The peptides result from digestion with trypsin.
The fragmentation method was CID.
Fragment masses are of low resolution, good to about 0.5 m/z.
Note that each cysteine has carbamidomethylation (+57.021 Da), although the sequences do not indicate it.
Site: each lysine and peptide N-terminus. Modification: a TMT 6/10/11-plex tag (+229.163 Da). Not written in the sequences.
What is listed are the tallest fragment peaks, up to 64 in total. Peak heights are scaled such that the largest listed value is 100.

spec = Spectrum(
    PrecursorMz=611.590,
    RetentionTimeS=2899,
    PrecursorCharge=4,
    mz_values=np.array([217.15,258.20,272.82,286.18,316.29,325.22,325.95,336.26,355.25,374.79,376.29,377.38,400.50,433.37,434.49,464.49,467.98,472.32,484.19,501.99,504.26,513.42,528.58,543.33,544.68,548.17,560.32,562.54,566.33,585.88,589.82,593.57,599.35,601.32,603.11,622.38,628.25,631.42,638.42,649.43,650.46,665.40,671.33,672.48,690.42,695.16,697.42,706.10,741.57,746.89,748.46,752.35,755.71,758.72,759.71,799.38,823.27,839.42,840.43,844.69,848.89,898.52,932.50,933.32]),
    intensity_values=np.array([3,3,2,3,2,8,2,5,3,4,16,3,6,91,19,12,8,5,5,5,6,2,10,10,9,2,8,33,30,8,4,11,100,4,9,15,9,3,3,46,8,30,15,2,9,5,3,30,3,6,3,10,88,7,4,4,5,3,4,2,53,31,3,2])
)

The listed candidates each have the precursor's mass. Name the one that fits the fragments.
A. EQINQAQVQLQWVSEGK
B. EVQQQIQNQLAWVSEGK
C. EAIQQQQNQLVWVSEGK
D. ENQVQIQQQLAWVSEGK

C fits best.

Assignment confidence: 0.99
Annotated peaks: y2+ = 433.37, b11++ = 755.71, b12++ = 848.89, y4+ = 649.43, y3+ = 562.54, b10++ = 706.10, y2+ isotope = 434.49, y1+ = 376.29, b4+ = 671.33, b6++ = 464.49, b3+ = 543.33, y6++ = 467.98, y4+ isotope = 650.46, y4++ = 325.22, y10++ = 695.16, y5++ = 374.79, y4-H2O+ = 631.42, y5+ = 748.46, y1+ isotope = 377.38, y2++ = 217.15, b4+ isotope = 672.48